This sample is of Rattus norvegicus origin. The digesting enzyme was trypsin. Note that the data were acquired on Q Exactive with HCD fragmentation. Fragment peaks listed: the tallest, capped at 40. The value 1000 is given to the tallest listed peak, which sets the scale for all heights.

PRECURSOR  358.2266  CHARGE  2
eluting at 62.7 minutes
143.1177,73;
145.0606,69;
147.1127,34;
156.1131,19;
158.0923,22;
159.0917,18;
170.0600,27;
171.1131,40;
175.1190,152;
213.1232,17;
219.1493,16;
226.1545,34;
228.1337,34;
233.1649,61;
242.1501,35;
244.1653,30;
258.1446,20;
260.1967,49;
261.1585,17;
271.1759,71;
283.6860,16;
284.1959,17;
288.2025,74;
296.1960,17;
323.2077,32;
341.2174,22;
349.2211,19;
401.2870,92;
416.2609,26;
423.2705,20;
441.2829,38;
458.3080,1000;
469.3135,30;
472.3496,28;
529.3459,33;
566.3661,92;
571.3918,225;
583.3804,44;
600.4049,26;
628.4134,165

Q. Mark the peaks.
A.
ion	m/z
internal GL-CO	143.1177
b2	145.0606
y1-NH3	158.0923
internal GL	171.1131
y1	175.1190
internal GLG	228.1337
b3	258.1446
y2-NH3	271.1759
internal LGL	284.1959
y2	288.2025
internal GLGL	341.2174
p-H2O²⁺	349.2211
y3	401.2870
y4-NH3	441.2829
y4	458.3080
y5	571.3918
y6	628.4134

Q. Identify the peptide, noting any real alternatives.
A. SGLGLLR
P(correct): 0.99